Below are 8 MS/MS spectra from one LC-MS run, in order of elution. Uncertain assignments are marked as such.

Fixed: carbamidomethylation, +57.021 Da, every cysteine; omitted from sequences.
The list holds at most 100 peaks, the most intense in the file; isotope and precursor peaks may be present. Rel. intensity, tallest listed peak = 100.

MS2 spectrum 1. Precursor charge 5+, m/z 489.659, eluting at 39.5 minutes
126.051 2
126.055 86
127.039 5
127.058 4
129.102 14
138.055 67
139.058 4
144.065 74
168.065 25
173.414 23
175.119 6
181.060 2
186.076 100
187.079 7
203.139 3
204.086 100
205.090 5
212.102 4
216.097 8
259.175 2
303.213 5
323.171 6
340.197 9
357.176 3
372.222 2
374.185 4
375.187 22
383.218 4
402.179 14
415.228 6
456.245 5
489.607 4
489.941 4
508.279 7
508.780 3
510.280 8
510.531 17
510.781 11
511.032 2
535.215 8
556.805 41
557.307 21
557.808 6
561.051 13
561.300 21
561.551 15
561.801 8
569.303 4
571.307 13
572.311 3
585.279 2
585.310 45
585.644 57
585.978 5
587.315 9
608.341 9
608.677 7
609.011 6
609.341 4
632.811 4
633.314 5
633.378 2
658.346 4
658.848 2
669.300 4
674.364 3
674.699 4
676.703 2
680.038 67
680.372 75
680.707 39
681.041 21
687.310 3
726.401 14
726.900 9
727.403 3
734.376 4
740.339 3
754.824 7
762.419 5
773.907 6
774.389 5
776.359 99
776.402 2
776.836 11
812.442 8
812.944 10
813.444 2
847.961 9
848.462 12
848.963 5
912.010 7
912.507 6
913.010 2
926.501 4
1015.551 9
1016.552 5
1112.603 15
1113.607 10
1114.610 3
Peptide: SQKATAPNKPPALSNTEKR + O-linked sugar of composition HexNAc2 (+406.159 Da) (site open)
Reliability: 90%
Precursor neutral mass: 2443.259 Da
Peaks accounted for:
138.055 ox HexNAc fragment
139.058 ox HexNAc fragment isotope
144.065 ox HexNAc fragment
168.065 ox HexNAc-2H2O
175.119 y1
186.076 ox HexNAc-H2O
187.079 ox HexNAc-H2O isotope
204.086 ox HexNAc
205.090 ox HexNAc isotope
212.102 internal PN
216.097 b2
303.213 y2
340.197 internal PNK
372.222 internal KATA
415.228 b4
508.279 y9²⁺
508.780 y9²⁺ isotope
510.280 Y0⁴⁺
510.531 Y0⁴⁺ isotope
510.781 Y0⁴⁺ 2nd isotope
511.032 Y0⁴⁺ 3rd isotope
556.805 y10²⁺
557.307 y10²⁺ isotope
557.808 y10²⁺ 2nd isotope
561.051 Y1⁴⁺
561.300 Y1⁴⁺ isotope
561.551 Y1⁴⁺ 2nd isotope
561.801 Y1⁴⁺ 3rd isotope
569.303 b6-H2O
587.315 b6
608.341 y17³⁺
608.677 y17³⁺ isotope
609.011 y17³⁺ 2nd isotope
609.341 y17³⁺ 3rd isotope
680.038 Y0³⁺
680.372 Y0³⁺ isotope
680.707 Y0³⁺ 2nd isotope
681.041 Y0³⁺ 3rd isotope
726.401 y13²⁺
726.900 y13²⁺ isotope
727.403 y13²⁺ 2nd isotope
734.376 y6
812.442 y15²⁺
812.944 y15²⁺ isotope
813.444 y15²⁺ 2nd isotope
847.961 y16²⁺
848.462 y16²⁺ isotope
848.963 y16²⁺ 2nd isotope
912.010 y17²⁺
912.507 y17²⁺ isotope
913.010 y17²⁺ 2nd isotope
926.501 b9
1015.551 y9
1016.552 y9 isotope
1112.603 y10
1113.607 y10 isotope
1114.610 y10 2nd isotope

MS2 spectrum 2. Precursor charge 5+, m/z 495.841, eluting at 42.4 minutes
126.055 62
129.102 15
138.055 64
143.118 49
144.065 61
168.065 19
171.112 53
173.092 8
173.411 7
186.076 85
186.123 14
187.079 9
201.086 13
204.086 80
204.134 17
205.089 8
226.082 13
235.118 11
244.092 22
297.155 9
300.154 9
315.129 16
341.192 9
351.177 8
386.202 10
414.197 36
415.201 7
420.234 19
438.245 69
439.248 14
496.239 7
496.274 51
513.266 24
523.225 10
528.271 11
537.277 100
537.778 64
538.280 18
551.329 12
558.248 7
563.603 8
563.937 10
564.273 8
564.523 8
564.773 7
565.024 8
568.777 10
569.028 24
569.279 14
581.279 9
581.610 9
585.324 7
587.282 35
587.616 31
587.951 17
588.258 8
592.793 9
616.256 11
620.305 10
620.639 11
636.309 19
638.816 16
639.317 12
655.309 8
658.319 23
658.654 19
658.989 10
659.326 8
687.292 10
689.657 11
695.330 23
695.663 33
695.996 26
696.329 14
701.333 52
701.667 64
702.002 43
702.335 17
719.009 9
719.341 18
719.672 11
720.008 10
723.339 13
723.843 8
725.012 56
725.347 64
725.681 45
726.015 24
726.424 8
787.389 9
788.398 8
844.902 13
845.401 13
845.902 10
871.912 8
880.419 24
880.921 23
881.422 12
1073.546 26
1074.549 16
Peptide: VAENVADKNEEPSSNHIPHGK + O-linked sugar of composition HexNAc1 (+203.079 Da) (site open)
Reliability: 90%
Precursor neutral mass: 2474.169 Da
Peaks accounted for:
129.102 y1-H2O
138.055 ox HexNAc fragment
143.118 a2
144.065 ox HexNAc fragment
168.065 ox HexNAc-2H2O
171.112 b2
173.092 internal AE-CO
186.076 ox HexNAc-H2O
186.123 y2-H2O
187.079 ox HexNAc-H2O isotope
201.086 internal AE
204.086 ox HexNAc
204.134 y2
205.089 ox HexNAc isotope
226.082 internal EN-H2O
235.118 internal PH
244.092 internal EN
300.154 b3
315.129 internal AEN
341.192 y3
386.202 a4
414.197 b4
415.201 b4 isotope
420.234 y4-H2O
438.245 y4
439.248 y4 isotope
513.266 b5
523.225 internal PSSNH
528.271 y10-H2O²⁺
537.277 y10²⁺
537.778 y10²⁺ isotope
538.280 y10²⁺ 2nd isotope
551.329 y5
563.603 y15³⁺
563.937 y15³⁺ isotope
564.273 y15³⁺ 2nd isotope
568.777 Y0⁴⁺
569.028 Y0⁴⁺ isotope
569.279 Y0⁴⁺ 2nd isotope
587.282 y16³⁺
587.616 y16³⁺ isotope
587.951 y16³⁺ 2nd isotope
592.793 y11-H2O²⁺
620.305 y17³⁺
620.639 y17³⁺ isotope
636.309 internal PSSNHI
658.319 y18³⁺
658.654 y18³⁺ isotope
658.989 y18³⁺ 2nd isotope
659.326 y18³⁺ 3rd isotope
701.333 y19³⁺
701.667 y19³⁺ isotope
702.002 y19³⁺ 2nd isotope
702.335 y19³⁺ 3rd isotope
723.339 y13²⁺
723.843 y13²⁺ isotope
725.012 y20³⁺
725.347 y20³⁺ isotope
725.681 y20³⁺ 2nd isotope
726.015 y20³⁺ 3rd isotope
787.389 y14²⁺
844.902 y15²⁺
845.401 y15²⁺ isotope
845.902 y15²⁺ 2nd isotope
871.912 y16-NH3²⁺
880.419 y16²⁺
880.921 y16²⁺ isotope
881.422 y16²⁺ 2nd isotope
1073.546 y10
1074.549 y10 isotope

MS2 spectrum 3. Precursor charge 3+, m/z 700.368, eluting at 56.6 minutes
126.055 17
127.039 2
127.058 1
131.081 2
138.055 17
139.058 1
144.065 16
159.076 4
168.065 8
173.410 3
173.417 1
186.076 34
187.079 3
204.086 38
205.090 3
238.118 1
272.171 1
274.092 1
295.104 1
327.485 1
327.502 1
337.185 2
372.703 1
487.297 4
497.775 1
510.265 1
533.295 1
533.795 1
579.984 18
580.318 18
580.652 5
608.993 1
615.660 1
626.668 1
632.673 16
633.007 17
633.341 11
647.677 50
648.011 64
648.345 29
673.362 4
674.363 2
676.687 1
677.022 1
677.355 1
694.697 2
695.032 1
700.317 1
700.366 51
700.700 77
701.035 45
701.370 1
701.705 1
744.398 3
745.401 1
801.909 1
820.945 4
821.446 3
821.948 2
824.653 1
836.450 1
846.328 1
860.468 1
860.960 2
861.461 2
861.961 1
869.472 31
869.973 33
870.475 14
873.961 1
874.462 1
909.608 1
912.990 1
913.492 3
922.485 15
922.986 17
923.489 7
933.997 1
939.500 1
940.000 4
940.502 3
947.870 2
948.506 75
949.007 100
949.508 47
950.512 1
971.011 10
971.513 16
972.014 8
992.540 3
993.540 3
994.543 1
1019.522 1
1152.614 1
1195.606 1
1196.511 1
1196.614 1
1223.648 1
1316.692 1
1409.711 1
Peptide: ASPPARPTVAGFAGESKPR and O-linked sugar of composition HexNAc1 (+203.079 Da), position not fixed by the fragments
Reliability: 90%
Precursor neutral mass: 2098.082 Da
Peaks accounted for:
131.081 a2
138.055 ox HexNAc fragment
139.058 ox HexNAc fragment isotope
144.065 ox HexNAc fragment
159.076 b2
168.065 ox HexNAc-2H2O
186.076 ox HexNAc-H2O
187.079 ox HexNAc-H2O isotope
204.086 ox HexNAc
205.090 ox HexNAc isotope
238.118 b3-H2O
272.171 y2
337.185 y6²⁺
487.297 y4
579.984 y17³⁺
580.318 y17³⁺ isotope
580.652 y17³⁺ 2nd isotope
608.993 y18³⁺
632.673 Y0³⁺
633.007 Y0³⁺ isotope
633.341 Y0³⁺ 2nd isotope
673.362 y6
674.363 y6 isotope
700.366 precursor³⁺
700.700 precursor³⁺ isotope
701.035 precursor³⁺ 2nd isotope
701.370 precursor³⁺ 3rd isotope
744.398 y7
745.401 y7 isotope
820.945 y16²⁺
821.446 y16²⁺ isotope
821.948 y16²⁺ 2nd isotope
860.960 y17-NH3²⁺
861.461 y17-NH3²⁺ isotope
861.961 y17-NH3²⁺ 2nd isotope
869.472 y17²⁺
869.973 y17²⁺ isotope
870.475 y17²⁺ 2nd isotope
912.990 y18²⁺

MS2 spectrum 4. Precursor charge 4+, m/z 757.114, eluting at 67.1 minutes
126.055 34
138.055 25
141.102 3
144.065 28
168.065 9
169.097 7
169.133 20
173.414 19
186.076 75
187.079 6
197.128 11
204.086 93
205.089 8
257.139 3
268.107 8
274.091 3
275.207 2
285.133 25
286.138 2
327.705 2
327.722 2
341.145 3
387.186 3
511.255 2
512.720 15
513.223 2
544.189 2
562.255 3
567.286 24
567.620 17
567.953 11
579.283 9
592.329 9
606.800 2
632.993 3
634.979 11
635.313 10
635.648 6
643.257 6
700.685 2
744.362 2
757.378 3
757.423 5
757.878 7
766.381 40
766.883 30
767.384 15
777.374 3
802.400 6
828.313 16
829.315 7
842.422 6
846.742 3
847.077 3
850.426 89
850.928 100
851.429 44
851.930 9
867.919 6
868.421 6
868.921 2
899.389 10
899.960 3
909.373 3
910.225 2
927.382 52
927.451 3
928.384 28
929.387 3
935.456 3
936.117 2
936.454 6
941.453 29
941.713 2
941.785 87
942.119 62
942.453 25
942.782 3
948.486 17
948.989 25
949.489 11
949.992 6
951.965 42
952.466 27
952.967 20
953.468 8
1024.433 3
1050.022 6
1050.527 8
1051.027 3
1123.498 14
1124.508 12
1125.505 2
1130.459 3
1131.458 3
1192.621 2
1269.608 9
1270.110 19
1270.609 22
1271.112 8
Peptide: unknown
Precursor neutral mass: 3024.427 Da

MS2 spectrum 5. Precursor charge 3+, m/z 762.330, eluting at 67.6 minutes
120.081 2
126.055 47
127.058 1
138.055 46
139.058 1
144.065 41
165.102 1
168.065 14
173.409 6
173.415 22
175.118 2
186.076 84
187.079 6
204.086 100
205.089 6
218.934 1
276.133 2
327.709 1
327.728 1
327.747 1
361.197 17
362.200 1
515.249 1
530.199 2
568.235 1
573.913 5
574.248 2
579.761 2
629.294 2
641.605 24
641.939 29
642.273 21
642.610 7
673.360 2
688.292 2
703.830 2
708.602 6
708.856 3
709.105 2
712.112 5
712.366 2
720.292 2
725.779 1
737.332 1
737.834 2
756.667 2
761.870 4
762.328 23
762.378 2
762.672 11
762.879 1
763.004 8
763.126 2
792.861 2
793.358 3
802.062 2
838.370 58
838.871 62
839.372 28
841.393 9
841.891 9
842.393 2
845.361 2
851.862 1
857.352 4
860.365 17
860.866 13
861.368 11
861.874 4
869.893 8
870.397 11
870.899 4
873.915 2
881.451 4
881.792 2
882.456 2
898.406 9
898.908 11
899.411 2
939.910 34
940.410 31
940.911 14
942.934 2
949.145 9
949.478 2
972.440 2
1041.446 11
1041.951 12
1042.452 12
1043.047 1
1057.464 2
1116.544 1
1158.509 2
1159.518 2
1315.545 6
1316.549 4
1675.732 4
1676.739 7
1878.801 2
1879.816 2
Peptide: AMSEVTSLHEDDWR and O-linked sugar of composition HexNAc3 (+609.238 Da), position not fixed by the fragments
Reliability: 90%
Precursor neutral mass: 2283.968 Da
Peaks accounted for:
138.055 ox HexNAc fragment
139.058 ox HexNAc fragment isotope
144.065 ox HexNAc fragment
168.065 ox HexNAc-2H2O
175.118 y1
186.076 ox HexNAc-H2O
187.079 ox HexNAc-H2O isotope
204.086 ox HexNAc
205.089 ox HexNAc isotope
361.197 y2
362.200 y2 isotope
579.761 y9²⁺
629.294 y10²⁺
688.292 b7-H2O
720.292 y5
737.332 y12²⁺
737.834 y12²⁺ isotope
762.328 precursor³⁺
838.370 Y0²⁺
838.871 Y0²⁺ isotope
839.372 Y0²⁺ 2nd isotope
857.352 y6
939.910 Y1²⁺
940.410 Y1²⁺ isotope
940.911 Y1²⁺ 2nd isotope
1057.464 y8
1158.509 y9
1159.518 y9 isotope
1315.545 b12
1316.549 b12 isotope
1675.732 Y0
1676.739 Y0 isotope
1878.801 Y1
1879.816 Y1 isotope

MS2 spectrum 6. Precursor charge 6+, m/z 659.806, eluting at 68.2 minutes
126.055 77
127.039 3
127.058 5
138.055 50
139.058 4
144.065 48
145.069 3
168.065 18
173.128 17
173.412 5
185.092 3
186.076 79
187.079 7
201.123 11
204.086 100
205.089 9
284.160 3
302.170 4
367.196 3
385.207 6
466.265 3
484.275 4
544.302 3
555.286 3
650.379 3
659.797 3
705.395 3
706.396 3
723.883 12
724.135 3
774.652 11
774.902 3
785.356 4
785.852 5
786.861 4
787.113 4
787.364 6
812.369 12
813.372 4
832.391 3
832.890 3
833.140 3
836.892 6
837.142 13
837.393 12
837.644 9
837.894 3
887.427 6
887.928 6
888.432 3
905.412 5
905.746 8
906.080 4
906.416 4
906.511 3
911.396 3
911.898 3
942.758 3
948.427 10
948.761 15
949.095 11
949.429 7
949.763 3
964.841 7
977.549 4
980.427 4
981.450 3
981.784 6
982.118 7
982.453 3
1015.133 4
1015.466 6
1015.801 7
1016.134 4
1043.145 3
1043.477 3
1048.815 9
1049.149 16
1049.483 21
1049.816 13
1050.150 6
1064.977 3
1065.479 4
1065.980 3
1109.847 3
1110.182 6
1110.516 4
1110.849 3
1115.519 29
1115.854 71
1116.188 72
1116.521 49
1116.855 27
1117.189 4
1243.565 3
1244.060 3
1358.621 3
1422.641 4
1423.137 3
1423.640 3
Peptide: TVTTVETQNLEGLHHDGQFCHKPCPPGER plus O-linked sugar of composition HexNAc3 (+609.238 Da), site not determined
Reliability: 90%
Precursor neutral mass: 3952.792 Da
Peaks accounted for:
138.055 ox HexNAc fragment
139.058 ox HexNAc fragment isotope
144.065 ox HexNAc fragment
145.069 ox HexNAc fragment isotope
168.065 ox HexNAc-2H2O
173.128 a2
186.076 ox HexNAc-H2O
187.079 ox HexNAc-H2O isotope
201.123 b2
204.086 ox HexNAc
205.089 ox HexNAc isotope
284.160 b3-H2O
302.170 b3
385.207 b4-H2O
484.275 b5-H2O
555.286 y5
785.356 y13²⁺
785.852 y13²⁺ isotope
812.369 y7
813.372 y7 isotope
836.892 Y0⁴⁺
837.142 Y0⁴⁺ isotope
837.393 Y0⁴⁺ 2nd isotope
837.644 Y0⁴⁺ 3rd isotope
905.412 y23³⁺
905.746 y23³⁺ isotope
906.080 y23³⁺ 2nd isotope
906.416 y23³⁺ 3rd isotope
911.396 y15²⁺
911.898 y15²⁺ isotope
948.427 y24³⁺
948.761 y24³⁺ isotope
949.095 y24³⁺ 2nd isotope
949.429 y24³⁺ 3rd isotope
981.450 y25³⁺
981.784 y25³⁺ isotope
982.118 y25³⁺ 2nd isotope
982.453 y25³⁺ 3rd isotope
1015.133 y26³⁺
1015.466 y26³⁺ isotope
1015.801 y26³⁺ 2nd isotope
1016.134 y26³⁺ 3rd isotope
1048.815 y27³⁺
1049.149 y27³⁺ isotope
1049.483 y27³⁺ 2nd isotope
1049.816 y27³⁺ 3rd isotope
1064.977 y18²⁺
1065.479 y18²⁺ isotope
1065.980 y18²⁺ 2nd isotope
1115.519 Y0³⁺
1115.854 Y0³⁺ isotope
1116.188 Y0³⁺ 2nd isotope
1116.521 Y0³⁺ 3rd isotope

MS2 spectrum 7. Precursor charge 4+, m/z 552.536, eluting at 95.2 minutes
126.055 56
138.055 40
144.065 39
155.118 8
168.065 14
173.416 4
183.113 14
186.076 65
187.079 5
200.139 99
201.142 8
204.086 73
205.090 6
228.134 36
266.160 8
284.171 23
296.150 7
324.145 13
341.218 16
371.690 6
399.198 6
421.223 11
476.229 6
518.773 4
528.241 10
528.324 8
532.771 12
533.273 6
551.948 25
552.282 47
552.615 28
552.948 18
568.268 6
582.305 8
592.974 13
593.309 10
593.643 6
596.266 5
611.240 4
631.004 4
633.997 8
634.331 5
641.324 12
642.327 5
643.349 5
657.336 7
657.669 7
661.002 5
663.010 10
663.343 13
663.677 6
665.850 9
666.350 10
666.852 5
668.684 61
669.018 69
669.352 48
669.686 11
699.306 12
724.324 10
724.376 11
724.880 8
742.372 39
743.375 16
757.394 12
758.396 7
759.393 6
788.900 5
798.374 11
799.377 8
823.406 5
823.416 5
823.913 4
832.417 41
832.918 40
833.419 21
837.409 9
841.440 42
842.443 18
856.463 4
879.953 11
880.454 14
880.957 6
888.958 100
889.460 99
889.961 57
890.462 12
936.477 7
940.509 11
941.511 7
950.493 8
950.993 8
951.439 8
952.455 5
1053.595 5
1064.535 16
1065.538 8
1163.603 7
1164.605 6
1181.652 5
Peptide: NLLSEHEQLVVTLEDHK with O-linked sugar of composition HexNAc1 (+203.079 Da); the site is not settled
Reliability: 90%
Precursor neutral mass: 2206.115 Da
Peaks accounted for:
138.055 ox HexNAc fragment
144.065 ox HexNAc fragment
168.065 ox HexNAc-2H2O
186.076 ox HexNAc-H2O
187.079 ox HexNAc-H2O isotope
200.139 a2
201.142 a2 isotope
204.086 ox HexNAc
205.090 ox HexNAc isotope
228.134 b2
266.160 y2-H2O
284.171 y2
341.218 b3
371.690 y6²⁺
399.198 y3
421.223 y7²⁺
476.229 b8²⁺
528.241 y4
532.771 b9²⁺
533.273 b9²⁺ isotope
582.305 b10²⁺
592.974 y15³⁺
593.309 y15³⁺ isotope
593.643 y15³⁺ 2nd isotope
641.324 y5
642.327 y5 isotope
668.684 Y0³⁺
669.018 Y0³⁺ isotope
669.352 Y0³⁺ 2nd isotope
669.686 Y0³⁺ 3rd isotope
724.376 y12²⁺
724.880 y12²⁺ isotope
742.372 y6
743.375 y6 isotope
788.900 y13²⁺
832.417 y14²⁺
832.918 y14²⁺ isotope
833.419 y14²⁺ 2nd isotope
841.440 y7
842.443 y7 isotope
879.953 y15-H2O²⁺
880.454 y15-H2O²⁺ isotope
880.957 y15-H2O²⁺ 2nd isotope
888.958 y15²⁺
889.460 y15²⁺ isotope
889.961 y15²⁺ 2nd isotope
890.462 y15²⁺ 3rd isotope
940.509 y8
941.511 y8 isotope
1053.595 y9
1064.535 b9
1065.538 b9 isotope
1163.603 b10
1164.605 b10 isotope
1181.652 y10

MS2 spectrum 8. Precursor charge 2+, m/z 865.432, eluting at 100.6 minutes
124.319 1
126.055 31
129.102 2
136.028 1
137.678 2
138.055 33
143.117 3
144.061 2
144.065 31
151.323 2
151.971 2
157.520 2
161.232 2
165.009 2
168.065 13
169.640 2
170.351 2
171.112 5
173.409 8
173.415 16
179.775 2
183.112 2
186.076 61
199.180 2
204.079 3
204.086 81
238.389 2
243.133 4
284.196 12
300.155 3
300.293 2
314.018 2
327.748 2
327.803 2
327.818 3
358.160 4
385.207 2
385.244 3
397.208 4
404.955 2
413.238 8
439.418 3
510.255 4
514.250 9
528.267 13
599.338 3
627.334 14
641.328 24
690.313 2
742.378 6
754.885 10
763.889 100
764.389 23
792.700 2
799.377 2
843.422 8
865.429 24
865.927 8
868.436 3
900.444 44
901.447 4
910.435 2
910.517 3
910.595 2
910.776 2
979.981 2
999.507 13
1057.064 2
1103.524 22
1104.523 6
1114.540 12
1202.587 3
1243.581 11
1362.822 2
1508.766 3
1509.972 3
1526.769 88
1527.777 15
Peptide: LGLEDVGTTPFSYK + O-linked sugar of composition HexNAc1 (+203.079 Da) (site open)
Reliability: 90%
Precursor neutral mass: 1728.849 Da
Peaks accounted for:
129.102 y1-H2O
138.055 ox HexNAc fragment
143.117 a2
144.065 ox HexNAc fragment
168.065 ox HexNAc-2H2O
171.112 b2
186.076 ox HexNAc-H2O
204.086 ox HexNAc
243.133 internal LE
284.196 b3
300.155 internal GLE
358.160 internal LED
385.244 a4
397.208 y3
413.238 b4
510.255 b5-H2O
528.267 b5
599.338 a6
627.334 b6
641.328 y5
742.378 y6
763.889 Y0²⁺
764.389 Y0²⁺ isotope
843.422 y7
865.429 precursor²⁺
865.927 precursor²⁺ isotope
868.436 b9-H2O
900.444 y8
901.447 y8 isotope
999.507 y9
1114.540 y10
1243.581 y11
1526.769 Y0
1527.777 Y0 isotope

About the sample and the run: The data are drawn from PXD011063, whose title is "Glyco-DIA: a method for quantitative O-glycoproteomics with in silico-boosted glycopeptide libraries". Taxonomy: Homo sapiens. Method development for quantitative O-glycoproteomics using data-independent acquisition with a spectral library of core1 O-glycopeptides built from cell lines and human serum. Conditions of this sample: material: cells; extract: tryptic digest, VVA lectin enrichment (Tn glycopeptides). The peptides result from digestion with trypsin. Precursors were fragmented using HCD; instrument: Orbitrap Fusion.